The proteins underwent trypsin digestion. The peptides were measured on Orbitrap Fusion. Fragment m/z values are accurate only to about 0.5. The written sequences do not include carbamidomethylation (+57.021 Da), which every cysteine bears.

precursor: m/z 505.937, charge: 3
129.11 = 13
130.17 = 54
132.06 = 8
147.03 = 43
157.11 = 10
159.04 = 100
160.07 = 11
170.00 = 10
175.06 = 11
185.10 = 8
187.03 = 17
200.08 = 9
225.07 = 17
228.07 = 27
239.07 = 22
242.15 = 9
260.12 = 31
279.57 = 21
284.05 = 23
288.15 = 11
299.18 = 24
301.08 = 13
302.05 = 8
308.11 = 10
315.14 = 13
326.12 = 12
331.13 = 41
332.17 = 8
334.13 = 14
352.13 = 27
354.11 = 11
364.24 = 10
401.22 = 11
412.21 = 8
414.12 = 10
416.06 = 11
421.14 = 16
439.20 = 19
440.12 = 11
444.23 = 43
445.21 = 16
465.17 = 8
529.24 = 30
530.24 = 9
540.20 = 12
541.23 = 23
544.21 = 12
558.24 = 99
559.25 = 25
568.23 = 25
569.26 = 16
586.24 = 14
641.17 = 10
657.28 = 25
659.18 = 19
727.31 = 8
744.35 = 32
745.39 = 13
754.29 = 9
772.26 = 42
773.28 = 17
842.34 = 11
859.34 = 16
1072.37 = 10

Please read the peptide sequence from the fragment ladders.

The neutral mass of the precursor (m/z 505.937, 3+) is 1514.789 Da.

The y series is read from the C-terminus and starts from water plus a proton (19.018):
y1 147.03: +128.01 = K/Q
y2 260.12: +113.09 = L/I
y3 331.13: +71.01 = A
y4 444.23: +113.10 = L/I
y5 558.24: +114.01 = N
y6 744.35: +186.11 = W
y7 859.34: +114.99 = D
MH+ - last y ion: 656.46 = a gap that this step does not resolve

The b ions, taken from the N-terminus, build up from a proton (1.007):
b 352.13: +351.12 = a gap that this step does not resolve
b 439.20: +87.07 = S
b 586.24: +147.04 = F
b 657.28: +71.04 = A
b 772.26: +114.98 = D
b 1072.37: +300.11 = a gap, perhaps H + Y, or N + W

From these steps alone: [351.12 Da]SFADWNLAL(K/Q). Each L may be isoleucine.

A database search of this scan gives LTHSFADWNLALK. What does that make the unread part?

351.12 = LTH (calculated 351.191)
Peptide mass: 1514.788 Da (calculated).

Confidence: 0.99
Peak annotations: y1 (147.03); y2 (260.12); y3 (331.13); y4 (444.23); y5 (558.24); y5^2 (279.57); y6 (744.35); y7 (859.34); b3 (352.13); b4 (439.20); b5 (586.24); b6 (657.28); b7 (772.26); b9 (1072.37); y2-H2O (242.15); y5-NH3 (541.23); y6-NH3 (727.31); y7-NH3 (842.34); b3-H2O (334.13); b5-H2O (568.23); b7-H2O (754.29); a2 (187.03); b4-H2O or y7-H2O^2 (421.14); imm. W (159.04); y4 isotope (445.21); y5 isotope (559.25); y6 isotope (745.39); b7 isotope (773.28)